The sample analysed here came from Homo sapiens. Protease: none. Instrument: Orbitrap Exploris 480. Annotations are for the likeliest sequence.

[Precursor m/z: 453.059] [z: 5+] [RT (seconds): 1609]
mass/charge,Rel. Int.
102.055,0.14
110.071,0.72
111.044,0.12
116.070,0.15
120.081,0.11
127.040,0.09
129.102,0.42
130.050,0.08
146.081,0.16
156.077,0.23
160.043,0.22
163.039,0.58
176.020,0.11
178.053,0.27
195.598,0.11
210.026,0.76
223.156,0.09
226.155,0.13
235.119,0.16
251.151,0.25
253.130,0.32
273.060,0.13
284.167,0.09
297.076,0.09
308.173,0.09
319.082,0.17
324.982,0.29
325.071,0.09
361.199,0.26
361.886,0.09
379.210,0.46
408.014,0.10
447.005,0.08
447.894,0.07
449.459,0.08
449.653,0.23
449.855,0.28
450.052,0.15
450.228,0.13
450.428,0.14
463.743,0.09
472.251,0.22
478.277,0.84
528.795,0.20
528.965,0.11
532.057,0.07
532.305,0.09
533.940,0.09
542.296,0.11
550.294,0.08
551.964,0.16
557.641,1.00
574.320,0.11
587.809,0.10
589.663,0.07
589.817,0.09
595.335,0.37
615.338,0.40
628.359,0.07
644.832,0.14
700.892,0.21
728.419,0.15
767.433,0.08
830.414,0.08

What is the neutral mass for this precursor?
Mass (neutral) 2260.259 Da, computed as (m/z − 1.00728) × 5.

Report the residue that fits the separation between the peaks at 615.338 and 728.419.
A difference of 113.081 is observed; it matches leucine or isoleucine (L/I), residue mass 113.084.

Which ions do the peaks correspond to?
ion	m/z
imm. E	102.055
imm. H	110.071
y1	156.077
y3++	195.598
a2	223.156
int. PK	226.155
y2-H2O	235.119
b2	251.151
y2	253.130
y5++	308.173
b3-H2O	361.199
y9+++	361.886
b3	379.210
precursor-H2O^5	449.459
precursor-NH3^5	449.653
precursor-NH3^5 13C	449.855
precursor-NH3^5 13C2	450.052
b4	478.277
y14+++	557.641
b10++	589.817
y15+++	595.335
y5	615.338
y16+++	628.359
y6	728.419
b13++	767.433

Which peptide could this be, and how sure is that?
#1 HLQVLSTRNENKLLPKHPH [near certain, 99%]

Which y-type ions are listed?
y1, y2, y3, y5, y6, y9, y14, y15 and y16.

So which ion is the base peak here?
m/z 557.641 is assigned as y14+++, that is, the last 14 residues (STRNENKLLPKHPH), charge 3+.

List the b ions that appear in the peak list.
b2, b3, b4, b10 and b13.

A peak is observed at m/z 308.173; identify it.
The peak at m/z 308.173 belongs to y5++, i.e. the last 5 residues (PKHPH), charge 2+.